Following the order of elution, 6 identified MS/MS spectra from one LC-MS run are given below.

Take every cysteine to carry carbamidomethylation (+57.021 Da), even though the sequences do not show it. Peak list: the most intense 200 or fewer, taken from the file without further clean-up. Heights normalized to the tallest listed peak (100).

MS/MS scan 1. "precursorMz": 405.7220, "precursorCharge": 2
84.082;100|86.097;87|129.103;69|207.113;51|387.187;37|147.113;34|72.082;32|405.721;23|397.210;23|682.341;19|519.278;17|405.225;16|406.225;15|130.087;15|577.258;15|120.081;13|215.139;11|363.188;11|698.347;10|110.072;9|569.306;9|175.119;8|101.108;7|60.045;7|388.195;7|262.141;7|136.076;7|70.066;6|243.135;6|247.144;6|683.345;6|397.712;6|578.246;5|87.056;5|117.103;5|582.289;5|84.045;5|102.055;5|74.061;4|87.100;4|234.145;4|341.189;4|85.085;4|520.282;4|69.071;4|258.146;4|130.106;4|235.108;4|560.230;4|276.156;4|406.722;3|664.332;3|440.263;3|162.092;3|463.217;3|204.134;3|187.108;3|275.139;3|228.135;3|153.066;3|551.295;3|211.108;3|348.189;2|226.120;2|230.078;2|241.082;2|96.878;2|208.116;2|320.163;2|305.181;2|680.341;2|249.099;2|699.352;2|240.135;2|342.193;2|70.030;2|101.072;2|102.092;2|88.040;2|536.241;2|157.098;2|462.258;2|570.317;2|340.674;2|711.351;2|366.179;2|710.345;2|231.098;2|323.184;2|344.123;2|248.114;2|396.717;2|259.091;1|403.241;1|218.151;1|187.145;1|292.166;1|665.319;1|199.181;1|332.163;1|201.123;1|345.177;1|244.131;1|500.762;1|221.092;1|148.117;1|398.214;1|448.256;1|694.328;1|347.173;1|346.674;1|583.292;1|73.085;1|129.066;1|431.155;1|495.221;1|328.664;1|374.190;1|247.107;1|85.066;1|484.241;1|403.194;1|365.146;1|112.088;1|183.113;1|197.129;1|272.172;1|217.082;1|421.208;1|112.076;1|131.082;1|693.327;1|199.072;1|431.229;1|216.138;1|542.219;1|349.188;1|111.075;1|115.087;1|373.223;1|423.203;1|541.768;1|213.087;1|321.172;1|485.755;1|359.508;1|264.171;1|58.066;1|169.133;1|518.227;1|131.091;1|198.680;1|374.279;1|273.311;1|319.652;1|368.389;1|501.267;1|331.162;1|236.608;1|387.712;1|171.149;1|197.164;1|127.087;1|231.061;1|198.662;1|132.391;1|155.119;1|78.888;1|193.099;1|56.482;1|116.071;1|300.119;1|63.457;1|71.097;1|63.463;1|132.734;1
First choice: KYGVTDK
Confidence: 0.99
Precursor mass error: +1.4 ppm
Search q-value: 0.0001
From protein: Phosphoglycerate kinase (PGK1, P00560)
Location: 380-386
Order not fixed by the main ion series: none
Labelled peaks:
| m/z | ion |
|---|---|
| 72.082 | immonium V |
| 73.085 | immonium V isotope |
| 74.061 | immonium T |
| 84.082 | immonium K-NH3 |
| 85.085 | immonium K-NH3 isotope |
| 88.040 | immonium D |
| 101.108 | a1+ |
| 129.103 | y1-H2O+ |
| 130.087 | y1-NH3+ |
| 130.106 | y1-H2O+ isotope |
| 131.091 | y1-NH3+ isotope |
| 136.076 | immonium Y |
| 147.113 | y1+ |
| 148.117 | y1+ isotope |
| 240.135 | internal-GVT-H2O |
| 244.131 | y2-H2O+ |
| 258.146 | internal-GVT |
| 262.141 | y2+ |
| 264.171 | a2+ |
| 275.139 | b2-NH3+ |
| 292.166 | b2+ |
| 320.163 | internal-YGV |
| 332.163 | b3-NH3+ |
| 345.177 | y3-H2O+ |
| 349.188 | b3+ |
| 363.188 | y3+ |
| 396.717 | prec-H2O++ |
| 397.210 | prec-NH3++ |
| 397.712 | prec-NH3++ isotope |
| 398.214 | prec-NH3++ 2nd isotope |
| 405.721 | prec++ |
| 406.225 | prec++ isotope |
| 421.208 | internal-YGVT |
| 431.229 | b4-NH3+ |
| 448.256 | b4+ |
| 462.258 | y4+ |
| 519.278 | y5+ |
| 520.282 | y5+ isotope |
| 664.332 | b6+ |
| 665.319 | y6-NH3+ |
| 682.341 | y6+ |
| 683.345 | y6+ isotope |

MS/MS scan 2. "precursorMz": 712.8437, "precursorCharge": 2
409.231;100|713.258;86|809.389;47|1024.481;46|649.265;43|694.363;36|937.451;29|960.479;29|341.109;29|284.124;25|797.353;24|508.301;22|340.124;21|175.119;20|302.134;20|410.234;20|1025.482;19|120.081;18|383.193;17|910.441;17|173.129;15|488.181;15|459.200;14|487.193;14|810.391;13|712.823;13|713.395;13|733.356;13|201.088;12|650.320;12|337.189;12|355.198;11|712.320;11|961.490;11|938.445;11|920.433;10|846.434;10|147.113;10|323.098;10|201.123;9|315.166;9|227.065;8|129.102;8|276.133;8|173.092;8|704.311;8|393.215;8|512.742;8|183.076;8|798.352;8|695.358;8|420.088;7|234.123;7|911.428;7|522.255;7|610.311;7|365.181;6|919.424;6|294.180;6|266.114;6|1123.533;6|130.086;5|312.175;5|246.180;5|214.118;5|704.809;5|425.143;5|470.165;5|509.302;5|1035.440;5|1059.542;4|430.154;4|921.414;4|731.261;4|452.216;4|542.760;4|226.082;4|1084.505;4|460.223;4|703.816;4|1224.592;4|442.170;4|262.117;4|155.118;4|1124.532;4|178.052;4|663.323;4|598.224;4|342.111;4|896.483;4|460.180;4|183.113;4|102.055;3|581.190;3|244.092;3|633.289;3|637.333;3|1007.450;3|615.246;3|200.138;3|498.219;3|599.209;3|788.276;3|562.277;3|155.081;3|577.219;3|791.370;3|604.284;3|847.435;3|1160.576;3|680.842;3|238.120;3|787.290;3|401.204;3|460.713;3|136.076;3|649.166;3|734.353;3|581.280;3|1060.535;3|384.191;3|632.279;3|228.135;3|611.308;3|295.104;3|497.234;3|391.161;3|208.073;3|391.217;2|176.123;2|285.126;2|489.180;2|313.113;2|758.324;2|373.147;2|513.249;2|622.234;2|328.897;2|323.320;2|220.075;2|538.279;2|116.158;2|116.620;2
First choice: EATVNLM[Oxidation]QEM[Oxidation]VK
Confidence: 0.99
Precursor mass error: +2.9 ppm
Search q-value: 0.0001
From protein: Antiviral helicase SKI2 (SKI2, P35207)
Location: 880-891
Order not fixed by the main ion series: E1-A2
Labelled peaks:
| m/z | ion |
|---|---|
| 102.055 | a1+ |
| 129.102 | y1-H2O+ |
| 130.086 | y1-NH3+ |
| 147.113 | y1+ |
| 173.092 | a2+ |
| 183.076 | b2-H2O+ |
| 201.088 | b2+ |
| 246.180 | y2+ |
| 284.124 | b3-H2O+ |
| 285.126 | b3-H2O+ isotope |
| 302.134 | b3+ |
| 315.166 | internal-TVN |
| 383.193 | b4-H2O+ |
| 393.215 | y3+ |
| 401.204 | b4+ |
| 497.234 | b5-H2O+ |
| 498.219 | b5-NH3+ |
| 512.742 | y8++ |
| 522.255 | y4+ |
| 562.277 | y9++ |
| 604.284 | y10-NH3++ |
| 610.311 | b6-H2O+ |
| 633.289 | y5-NH3+ |
| 650.320 | y5+ |
| 680.842 | prec-CH4SO++ |
| 733.356 | y6-CH4SO+ |
| 734.353 | y6-CH4SO+ isotope |
| 758.324 | b7-NH3+ |
| 797.353 | y6+ |
| 798.352 | y6+ isotope |
| 846.434 | y7-CH4SO+ |
| 847.435 | y7-CH4SO+ isotope |
| 910.441 | y7+ |
| 960.479 | y8-CH4SO+ |
| 961.490 | y8-CH4SO+ isotope |
| 1007.450 | y8-NH3+ |
| 1024.481 | y8+ |
| 1025.482 | y8+ isotope |
| 1059.542 | y9-CH4SO+ |
| 1123.533 | y9+ |
| 1124.532 | y9+ isotope |
| 1224.592 | y10+ |

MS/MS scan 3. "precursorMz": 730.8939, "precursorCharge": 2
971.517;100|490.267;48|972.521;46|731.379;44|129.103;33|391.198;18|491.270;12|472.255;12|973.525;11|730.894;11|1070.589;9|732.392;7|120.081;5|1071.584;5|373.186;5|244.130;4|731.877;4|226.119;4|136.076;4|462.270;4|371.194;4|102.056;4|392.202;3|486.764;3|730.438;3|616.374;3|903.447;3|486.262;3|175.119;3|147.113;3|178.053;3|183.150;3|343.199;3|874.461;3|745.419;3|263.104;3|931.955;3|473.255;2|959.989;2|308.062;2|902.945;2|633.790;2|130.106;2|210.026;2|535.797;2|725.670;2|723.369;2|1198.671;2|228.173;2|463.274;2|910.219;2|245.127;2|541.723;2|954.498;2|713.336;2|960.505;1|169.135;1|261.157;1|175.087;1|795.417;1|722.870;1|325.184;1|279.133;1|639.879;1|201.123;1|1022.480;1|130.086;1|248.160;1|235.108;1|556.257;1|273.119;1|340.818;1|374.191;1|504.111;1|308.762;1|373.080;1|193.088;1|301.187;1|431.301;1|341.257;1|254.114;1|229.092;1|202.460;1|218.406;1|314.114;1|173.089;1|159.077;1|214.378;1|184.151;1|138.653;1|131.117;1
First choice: FDKVPEESIQLR
Confidence: 0.99
Precursor mass error: +4.2 ppm
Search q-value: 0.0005
From protein: Ribosomal RNA-processing protein 12 (RRP12, Q12754)
Location: 544-555
Order not fixed by the main ion series: F1-D2, S8-L11
Labelled peaks:
| m/z | ion |
|---|---|
| 102.056 | immonium E |
| 120.081 | immonium F |
| 175.119 | y1+ |
| 201.123 | internal-SI |
| 235.108 | a2+ |
| 244.130 | internal-DK |
| 263.104 | b2+ |
| 343.199 | internal-DKV |
| 373.186 | b3-H2O+ |
| 374.191 | b3-H2O+ isotope |
| 391.198 | b3+ |
| 392.202 | b3+ isotope |
| 462.270 | a4+ |
| 463.274 | a4+ isotope |
| 472.255 | b4-H2O+ |
| 473.255 | b4-H2O+ isotope |
| 486.262 | y8++ |
| 486.764 | y8++ isotope |
| 490.267 | b4+ |
| 491.270 | b4+ isotope |
| 535.797 | y9++ |
| 616.374 | y5+ |
| 730.894 | prec++ |
| 745.419 | y6+ |
| 874.461 | y7+ |
| 954.498 | y8-NH3+ |
| 971.517 | y8+ |
| 972.521 | y8+ isotope |
| 973.525 | y8+ 2nd isotope |
| 1070.589 | y9+ |
| 1071.584 | y9+ isotope |
| 1198.671 | y10+ |

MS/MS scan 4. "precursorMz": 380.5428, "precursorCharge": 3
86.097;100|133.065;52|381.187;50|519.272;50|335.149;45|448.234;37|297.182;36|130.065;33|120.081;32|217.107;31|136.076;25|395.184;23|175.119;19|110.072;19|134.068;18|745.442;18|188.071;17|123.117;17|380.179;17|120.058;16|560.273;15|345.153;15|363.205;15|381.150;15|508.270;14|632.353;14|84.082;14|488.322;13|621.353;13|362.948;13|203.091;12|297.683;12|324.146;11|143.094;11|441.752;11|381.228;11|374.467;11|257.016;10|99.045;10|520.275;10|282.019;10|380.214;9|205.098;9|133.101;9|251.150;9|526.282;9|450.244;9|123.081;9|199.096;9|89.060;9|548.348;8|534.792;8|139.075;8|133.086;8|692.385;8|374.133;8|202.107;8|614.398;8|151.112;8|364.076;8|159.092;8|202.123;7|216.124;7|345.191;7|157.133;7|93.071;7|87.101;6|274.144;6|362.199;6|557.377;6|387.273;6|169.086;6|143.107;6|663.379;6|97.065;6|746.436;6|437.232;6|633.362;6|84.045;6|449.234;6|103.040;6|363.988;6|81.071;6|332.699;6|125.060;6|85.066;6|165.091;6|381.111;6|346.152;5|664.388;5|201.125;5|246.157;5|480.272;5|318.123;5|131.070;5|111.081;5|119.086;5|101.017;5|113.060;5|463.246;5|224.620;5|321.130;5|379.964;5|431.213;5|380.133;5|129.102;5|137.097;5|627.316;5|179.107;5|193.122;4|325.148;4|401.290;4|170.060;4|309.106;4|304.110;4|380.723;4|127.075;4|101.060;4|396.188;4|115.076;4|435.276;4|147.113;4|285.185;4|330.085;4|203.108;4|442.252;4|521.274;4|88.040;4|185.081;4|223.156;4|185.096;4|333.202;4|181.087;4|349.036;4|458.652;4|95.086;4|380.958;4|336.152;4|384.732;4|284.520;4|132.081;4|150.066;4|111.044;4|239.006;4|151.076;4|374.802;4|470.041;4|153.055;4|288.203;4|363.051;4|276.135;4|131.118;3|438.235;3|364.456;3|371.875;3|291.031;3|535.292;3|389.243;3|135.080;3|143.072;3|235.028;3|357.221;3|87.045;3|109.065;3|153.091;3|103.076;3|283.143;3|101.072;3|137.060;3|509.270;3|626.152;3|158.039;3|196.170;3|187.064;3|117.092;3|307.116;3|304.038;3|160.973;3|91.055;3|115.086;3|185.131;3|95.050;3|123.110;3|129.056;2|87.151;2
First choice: AWHLLALCR
Confidence: 0.99
Precursor mass error: -0.3 ppm
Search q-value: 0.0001
From protein: Cargo-transport protein YPP1 (YPP1, P46951)
Location: 528-536
Order not fixed by the main ion series: none
Labelled peaks:
| m/z | ion |
|---|---|
| 86.097 | immonium L/I |
| 87.101 | immonium L/I isotope |
| 110.072 | immonium H |
| 159.092 | immonium W |
| 175.119 | y1+ |
| 224.620 | y3++ |
| 318.123 | y2-NH3+ |
| 335.149 | y2+ |
| 336.152 | y2+ isotope |
| 395.184 | b3+ |
| 396.188 | b3+ isotope |
| 431.213 | y3-NH3+ |
| 437.232 | internal-WHL |
| 438.235 | internal-WHL isotope |
| 441.752 | y7++ |
| 442.252 | y7++ isotope |
| 448.234 | y3+ |
| 449.234 | y3+ isotope |
| 480.272 | a4+ |
| 508.270 | b4+ |
| 509.270 | b4+ isotope |
| 519.272 | y4+ |
| 520.275 | y4+ isotope |
| 521.274 | y4+ 2nd isotope |
| 526.282 | y8-NH3++ |
| 534.792 | y8++ |
| 535.292 | y8++ isotope |
| 621.353 | b5+ |
| 632.353 | y5+ |
| 633.362 | y5+ isotope |
| 692.385 | b6+ |
| 745.442 | y6+ |

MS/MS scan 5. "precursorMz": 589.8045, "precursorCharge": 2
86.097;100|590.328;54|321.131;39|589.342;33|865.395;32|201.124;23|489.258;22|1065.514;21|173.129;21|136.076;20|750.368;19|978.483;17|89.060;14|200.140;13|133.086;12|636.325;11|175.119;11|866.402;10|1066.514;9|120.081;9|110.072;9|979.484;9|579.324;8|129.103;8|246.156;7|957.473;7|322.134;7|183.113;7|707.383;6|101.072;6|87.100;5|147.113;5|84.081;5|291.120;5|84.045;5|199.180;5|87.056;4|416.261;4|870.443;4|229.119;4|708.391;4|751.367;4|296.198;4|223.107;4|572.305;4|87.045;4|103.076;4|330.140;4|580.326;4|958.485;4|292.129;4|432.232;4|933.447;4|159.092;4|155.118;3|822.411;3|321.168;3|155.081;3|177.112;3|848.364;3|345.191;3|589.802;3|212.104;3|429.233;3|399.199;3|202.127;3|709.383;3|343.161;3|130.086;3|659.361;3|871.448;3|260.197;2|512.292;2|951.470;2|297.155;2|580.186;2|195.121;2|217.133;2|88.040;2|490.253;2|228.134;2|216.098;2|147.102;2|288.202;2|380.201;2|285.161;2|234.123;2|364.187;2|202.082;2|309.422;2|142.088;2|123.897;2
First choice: LSLDNFGWAR
Confidence: 0.99
Precursor mass error: +5.5 ppm
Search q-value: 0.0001
From protein: Post-transcriptional regulator MKT1 (MKT1, P40850)
Location: 718-727
Order not fixed by the main ion series: none
Labelled peaks:
| m/z | ion |
|---|---|
| 86.097 | immonium L/I |
| 87.056 | immonium N |
| 87.100 | immonium L/I isotope |
| 88.040 | immonium D |
| 120.081 | immonium F |
| 159.092 | immonium W |
| 173.129 | a2+ |
| 175.119 | y1+ |
| 183.113 | b2-H2O+ |
| 201.124 | b2+ |
| 202.127 | b2+ isotope |
| 229.119 | internal-LD |
| 246.156 | y2+ |
| 296.198 | b3-H2O+ |
| 343.161 | internal-LDN |
| 429.233 | b4+ |
| 432.232 | y3+ |
| 489.258 | y4+ |
| 589.802 | prec++ |
| 636.325 | y5+ |
| 750.368 | y6+ |
| 751.367 | y6+ isotope |
| 848.364 | y7-NH3+ |
| 865.395 | y7+ |
| 866.402 | y7+ isotope |
| 933.447 | b8+ |
| 978.483 | y8+ |
| 979.484 | y8+ isotope |
| 1065.514 | y9+ |
| 1066.514 | y9+ isotope |

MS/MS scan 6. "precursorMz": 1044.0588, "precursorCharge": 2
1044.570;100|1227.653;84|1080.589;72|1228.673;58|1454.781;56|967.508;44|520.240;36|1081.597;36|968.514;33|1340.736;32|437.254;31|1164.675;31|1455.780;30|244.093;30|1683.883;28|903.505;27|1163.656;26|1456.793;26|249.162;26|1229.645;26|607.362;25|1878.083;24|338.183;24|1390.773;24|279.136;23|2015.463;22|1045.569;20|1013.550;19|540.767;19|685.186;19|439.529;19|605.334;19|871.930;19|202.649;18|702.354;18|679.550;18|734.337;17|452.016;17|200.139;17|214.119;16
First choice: LYQDLNLFLNVM[Oxidation]GLVYR
Confidence: 0.99
Precursor mass error: +5.2 ppm
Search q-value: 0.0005
From protein: Deadenylation-dependent mRNA-decapping factor PAT1 (PAT1, P25644)
Location: 772-788
Order not fixed by the main ion series: L1-D4, N10-M12, G13-L14, Y16-R17
Labelled peaks:
| m/z | ion |
|---|---|
| 214.119 | internal-NV |
| 244.093 | internal-QD |
| 249.162 | a2+ |
| 338.183 | y2+ |
| 437.254 | y3+ |
| 520.240 | b4+ |
| 607.362 | y5+ |
| 903.505 | y8-CH4SO+ |
| 967.508 | y8+ |
| 968.514 | y8+ isotope |
| 1080.589 | y9+ |
| 1081.597 | y9+ isotope |
| 1163.656 | y10-CH4SO+ |
| 1227.653 | y10+ |
| 1340.736 | y11+ |
| 1454.781 | y12+ |
| 1455.780 | y12+ isotope |
| 1456.793 | y12+ 2nd isotope |

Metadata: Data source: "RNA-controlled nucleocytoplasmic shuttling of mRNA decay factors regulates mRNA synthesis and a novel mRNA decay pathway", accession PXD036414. Source organism: Saccharomyces cerevisiae. The sample: treatment: anti-FLAG pull-down (bait Xrn1-FLAG); extract: SDS-PAGE in-gel tryptic digest. Proteolytic enzyme: trypsin. Measured on Q Exactive (HCD).